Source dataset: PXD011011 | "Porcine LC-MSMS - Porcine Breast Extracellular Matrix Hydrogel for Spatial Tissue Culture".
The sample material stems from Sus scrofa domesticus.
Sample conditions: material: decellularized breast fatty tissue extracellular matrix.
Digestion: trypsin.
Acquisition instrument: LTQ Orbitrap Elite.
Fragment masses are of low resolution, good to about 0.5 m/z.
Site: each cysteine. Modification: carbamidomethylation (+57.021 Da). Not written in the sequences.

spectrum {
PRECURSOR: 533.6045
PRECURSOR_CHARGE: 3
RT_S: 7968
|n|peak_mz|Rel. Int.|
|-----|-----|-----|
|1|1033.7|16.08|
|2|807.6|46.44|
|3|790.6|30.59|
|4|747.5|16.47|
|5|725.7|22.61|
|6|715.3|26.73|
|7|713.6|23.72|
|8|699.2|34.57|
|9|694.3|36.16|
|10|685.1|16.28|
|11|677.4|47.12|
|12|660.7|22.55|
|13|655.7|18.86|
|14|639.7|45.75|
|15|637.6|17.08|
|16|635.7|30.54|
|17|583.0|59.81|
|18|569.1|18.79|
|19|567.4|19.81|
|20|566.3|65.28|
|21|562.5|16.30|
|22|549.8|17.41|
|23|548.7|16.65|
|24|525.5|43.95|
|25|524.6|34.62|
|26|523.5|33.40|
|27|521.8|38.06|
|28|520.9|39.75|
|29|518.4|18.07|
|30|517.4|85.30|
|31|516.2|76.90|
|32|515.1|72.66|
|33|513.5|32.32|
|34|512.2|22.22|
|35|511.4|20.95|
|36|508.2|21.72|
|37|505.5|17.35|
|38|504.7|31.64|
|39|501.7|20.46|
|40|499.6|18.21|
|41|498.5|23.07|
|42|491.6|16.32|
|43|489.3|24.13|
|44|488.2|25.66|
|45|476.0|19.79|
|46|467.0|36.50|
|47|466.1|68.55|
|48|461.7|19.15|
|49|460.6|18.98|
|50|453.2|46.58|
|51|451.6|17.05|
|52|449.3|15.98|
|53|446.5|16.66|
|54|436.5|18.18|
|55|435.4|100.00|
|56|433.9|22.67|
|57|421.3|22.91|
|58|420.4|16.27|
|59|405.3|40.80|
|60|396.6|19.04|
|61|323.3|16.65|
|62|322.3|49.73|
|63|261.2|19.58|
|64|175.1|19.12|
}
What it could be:
* REYLDIDQMIFR (99%)
Mods: none
Formula: C71H111N19O21S
Monoisotopic mass: 1597.7923 Da
Precursor mass error: -0.4 ppm
Explained intensity: 38%
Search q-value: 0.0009
Order not fixed by the main ion series: R1-Y3
Identified fragments:
175.1 → y1
322.3 → y2
405.3 → y6^2+
421.3 → a3
435.4 → y3
436.5 → y3 iso1
449.3 → b3
453.2 → b7^2+
461.7 → y7^2+
517.4 → b8^2+
562.5 → b4
566.3 → y4
567.4 → y4 iso1
583.0 → b9^2+
639.7 → b10^2+
677.4 → b5
694.3 → y5
790.6 → b6
1033.7 → b8